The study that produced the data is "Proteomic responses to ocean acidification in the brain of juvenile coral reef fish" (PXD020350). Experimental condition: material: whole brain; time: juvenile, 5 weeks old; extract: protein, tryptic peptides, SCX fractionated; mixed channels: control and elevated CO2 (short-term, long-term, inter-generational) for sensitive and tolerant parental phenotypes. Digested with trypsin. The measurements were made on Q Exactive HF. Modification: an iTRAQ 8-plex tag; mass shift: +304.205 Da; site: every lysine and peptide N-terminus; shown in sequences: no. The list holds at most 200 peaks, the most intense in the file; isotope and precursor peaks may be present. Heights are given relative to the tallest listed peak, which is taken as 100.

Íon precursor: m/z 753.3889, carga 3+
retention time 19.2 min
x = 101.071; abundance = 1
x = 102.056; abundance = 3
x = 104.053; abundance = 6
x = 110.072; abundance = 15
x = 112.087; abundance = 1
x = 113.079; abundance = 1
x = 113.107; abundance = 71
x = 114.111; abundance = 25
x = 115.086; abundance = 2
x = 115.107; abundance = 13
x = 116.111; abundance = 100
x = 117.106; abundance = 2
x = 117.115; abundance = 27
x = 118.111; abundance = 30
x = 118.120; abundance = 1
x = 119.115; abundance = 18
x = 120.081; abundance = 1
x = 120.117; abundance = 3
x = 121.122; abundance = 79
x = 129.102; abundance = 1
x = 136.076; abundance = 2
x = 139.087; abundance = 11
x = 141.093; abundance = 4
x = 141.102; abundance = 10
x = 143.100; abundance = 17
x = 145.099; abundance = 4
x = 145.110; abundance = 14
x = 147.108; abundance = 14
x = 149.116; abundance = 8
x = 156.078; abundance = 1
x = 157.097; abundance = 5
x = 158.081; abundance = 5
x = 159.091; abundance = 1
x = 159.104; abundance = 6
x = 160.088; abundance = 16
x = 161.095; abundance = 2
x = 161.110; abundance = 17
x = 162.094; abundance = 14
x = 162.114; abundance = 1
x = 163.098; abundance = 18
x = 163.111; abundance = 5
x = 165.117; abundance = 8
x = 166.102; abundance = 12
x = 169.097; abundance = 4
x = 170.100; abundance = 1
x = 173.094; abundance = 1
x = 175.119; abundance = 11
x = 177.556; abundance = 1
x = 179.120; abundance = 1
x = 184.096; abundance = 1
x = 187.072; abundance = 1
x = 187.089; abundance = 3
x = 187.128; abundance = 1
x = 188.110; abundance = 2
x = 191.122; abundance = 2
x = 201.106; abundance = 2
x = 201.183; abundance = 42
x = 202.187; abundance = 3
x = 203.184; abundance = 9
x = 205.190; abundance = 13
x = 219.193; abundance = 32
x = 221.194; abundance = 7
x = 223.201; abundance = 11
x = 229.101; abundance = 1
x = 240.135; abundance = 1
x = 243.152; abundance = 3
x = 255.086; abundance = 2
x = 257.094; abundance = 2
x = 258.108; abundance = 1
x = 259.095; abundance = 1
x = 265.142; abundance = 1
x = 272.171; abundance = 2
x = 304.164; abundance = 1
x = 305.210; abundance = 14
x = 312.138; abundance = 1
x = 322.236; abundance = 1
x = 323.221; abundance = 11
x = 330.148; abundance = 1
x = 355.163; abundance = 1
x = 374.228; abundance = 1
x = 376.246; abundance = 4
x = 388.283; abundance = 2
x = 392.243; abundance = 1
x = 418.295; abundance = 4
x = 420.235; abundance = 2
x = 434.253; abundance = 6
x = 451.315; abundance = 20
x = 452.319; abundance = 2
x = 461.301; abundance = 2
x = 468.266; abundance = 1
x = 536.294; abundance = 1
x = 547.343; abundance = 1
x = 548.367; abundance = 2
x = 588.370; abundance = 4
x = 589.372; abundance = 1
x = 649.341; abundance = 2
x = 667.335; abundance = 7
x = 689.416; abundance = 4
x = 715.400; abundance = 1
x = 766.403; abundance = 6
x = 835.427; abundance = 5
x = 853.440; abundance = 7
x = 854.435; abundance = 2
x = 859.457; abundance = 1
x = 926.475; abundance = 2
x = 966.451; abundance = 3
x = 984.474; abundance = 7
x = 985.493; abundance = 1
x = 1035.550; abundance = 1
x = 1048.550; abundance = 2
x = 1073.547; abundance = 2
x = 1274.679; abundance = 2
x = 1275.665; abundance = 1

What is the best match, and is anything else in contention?
1) SSGMVSMPMTANATHK, 99%

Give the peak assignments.
ion	m/z
y1+	451.315
y2+	588.370
y3+	689.416
y9+	1274.679
b1+	392.243
b3+	536.294
b4+	667.335
b5+	766.403
b6+	853.440
b7+	984.474
b6-H2O+	835.427
b7-H2O+	966.451
imm(M)	104.053
imm(H)	110.072
intact tag	305.210
reporter	113.107
reporter	114.111
reporter	115.107
reporter	116.111
reporter	117.106
reporter	117.115
reporter	118.111
reporter	118.120
reporter	119.115
reporter	120.117
reporter	121.122
y1+ iso1	452.319
y2+ iso1	589.372

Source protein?
Trafficking protein particle complex subunit 10 (A0A3Q1F0T6), residues 1131 to 1146 (not unique: other genes encoding it, 1).